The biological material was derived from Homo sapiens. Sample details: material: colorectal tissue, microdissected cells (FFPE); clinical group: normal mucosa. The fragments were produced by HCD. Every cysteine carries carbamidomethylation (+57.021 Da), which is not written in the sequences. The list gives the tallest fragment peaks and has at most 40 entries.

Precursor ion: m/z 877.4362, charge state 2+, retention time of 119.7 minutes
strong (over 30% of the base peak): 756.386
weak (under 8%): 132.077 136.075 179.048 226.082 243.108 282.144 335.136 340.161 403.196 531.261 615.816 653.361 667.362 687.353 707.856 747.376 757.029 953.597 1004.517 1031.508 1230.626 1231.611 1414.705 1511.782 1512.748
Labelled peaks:
179.048	y1
226.082	b2-NH3
243.108	b2
282.144	internal PPS
335.136	y3
340.161	b3
531.261	y5
615.816	y11++
687.353	y6
707.856	y13++
747.376	y14-H2O++
756.386	y14++
1004.517	y9
1230.626	y11
1414.705	y13
1511.782	y14
Peptide: NQPPSPEFVARPVGVC - very high, 99%
Molecular formula: C77H120N22O23S
Calculated monoisotopic mass: 1752.8617 Da
Precursor error: -2.2 ppm
Intensity explained: 86%
Protein's organism: Homo sapiens
Observed mass: 1752.858 Da
Order not fixed by the main ion series: N1-Q2, P4-S5, P6-E7, F8-A10, P12-V13, G14-V15